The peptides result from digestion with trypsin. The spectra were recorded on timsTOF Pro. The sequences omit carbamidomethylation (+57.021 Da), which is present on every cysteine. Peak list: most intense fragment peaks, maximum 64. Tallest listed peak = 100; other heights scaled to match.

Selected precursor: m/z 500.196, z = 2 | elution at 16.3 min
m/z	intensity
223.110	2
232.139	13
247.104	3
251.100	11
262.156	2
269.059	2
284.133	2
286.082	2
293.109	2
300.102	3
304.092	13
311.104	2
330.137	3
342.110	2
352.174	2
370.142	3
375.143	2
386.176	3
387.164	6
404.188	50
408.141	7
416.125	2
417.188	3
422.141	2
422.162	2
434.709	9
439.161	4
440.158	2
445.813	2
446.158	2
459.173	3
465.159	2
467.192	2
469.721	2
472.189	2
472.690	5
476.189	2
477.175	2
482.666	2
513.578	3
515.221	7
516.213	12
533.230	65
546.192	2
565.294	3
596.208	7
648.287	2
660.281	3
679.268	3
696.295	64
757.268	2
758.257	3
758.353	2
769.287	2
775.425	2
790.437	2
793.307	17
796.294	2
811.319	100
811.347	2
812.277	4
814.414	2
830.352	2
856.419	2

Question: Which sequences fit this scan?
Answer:
1. GMDYEGDGR, 99%

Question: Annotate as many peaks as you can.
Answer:
232.139 y2+
286.082 b3-H2O+
304.092 b3+
330.137 y3-NH3+
386.176 y4-H2O+
387.164 y4-NH3+
404.188 y4+
408.141 internal DYE
465.159 internal DYEG
515.221 y5-H2O+
516.213 y5-NH3+
533.230 y5+
596.208 b5+
679.268 y6-NH3+
696.295 y6+
793.307 y7-H2O+
811.319 y7+

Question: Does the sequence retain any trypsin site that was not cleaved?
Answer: It has none.

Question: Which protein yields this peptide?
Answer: TonB-dependent receptor (CCNA_00858, A0A0H3C6P3), residues 272 to 280.